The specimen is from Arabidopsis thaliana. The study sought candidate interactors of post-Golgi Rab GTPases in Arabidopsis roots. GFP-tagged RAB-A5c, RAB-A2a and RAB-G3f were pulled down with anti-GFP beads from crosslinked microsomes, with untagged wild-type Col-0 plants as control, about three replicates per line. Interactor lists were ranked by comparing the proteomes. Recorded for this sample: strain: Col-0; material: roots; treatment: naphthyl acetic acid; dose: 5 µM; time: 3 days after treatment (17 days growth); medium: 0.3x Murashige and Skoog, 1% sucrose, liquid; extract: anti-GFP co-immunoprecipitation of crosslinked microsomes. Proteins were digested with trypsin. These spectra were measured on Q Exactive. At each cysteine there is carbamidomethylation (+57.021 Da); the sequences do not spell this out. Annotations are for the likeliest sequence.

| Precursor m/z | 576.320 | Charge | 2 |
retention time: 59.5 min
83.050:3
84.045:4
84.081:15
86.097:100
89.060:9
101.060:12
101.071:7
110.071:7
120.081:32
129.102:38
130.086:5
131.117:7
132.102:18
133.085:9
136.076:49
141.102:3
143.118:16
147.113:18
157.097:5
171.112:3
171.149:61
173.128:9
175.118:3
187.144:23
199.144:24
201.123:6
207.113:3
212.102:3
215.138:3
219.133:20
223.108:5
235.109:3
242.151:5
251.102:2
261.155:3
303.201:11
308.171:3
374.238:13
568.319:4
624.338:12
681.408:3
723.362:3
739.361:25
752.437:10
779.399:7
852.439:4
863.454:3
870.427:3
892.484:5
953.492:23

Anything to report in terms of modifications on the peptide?
No, nothing to report.

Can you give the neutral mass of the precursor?
First m/z − 1.00728, then × 2: 1150.625 Da.

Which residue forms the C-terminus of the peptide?
K = lysine.

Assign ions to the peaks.
86.10 is imm. L/I | 171.15 is a2 | 136.08 is imm. Y | 129.10 is y1-H2O | 739.36 is y7 | 199.14 is b2 | 187.14 is internal TI-CO | 953.49 is y9 | 147.11 is y1 | 84.08 is imm. K-NH3 | 374.24 is y4 | 624.34 is y6 | 303.20 is y3 | 173.13 is internal VT-CO | 201.12 is internal VT | 130.09 is y1-NH3 | 157.10 is internal GV | 223.11 is internal SY-CO | 852.44 is y8 | 215.14 is internal TI | 207.11 is internal YA-CO | 235.11 is internal YA | 251.10 is internal SY

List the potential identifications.
1. VVTIDSYAGVK - 99%

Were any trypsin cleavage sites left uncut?
No missed cleavages.

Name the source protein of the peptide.
At1g09850 (XBCP3, Q0WVJ5), residues 223 to 233; number of other genes with the same peptide: 5.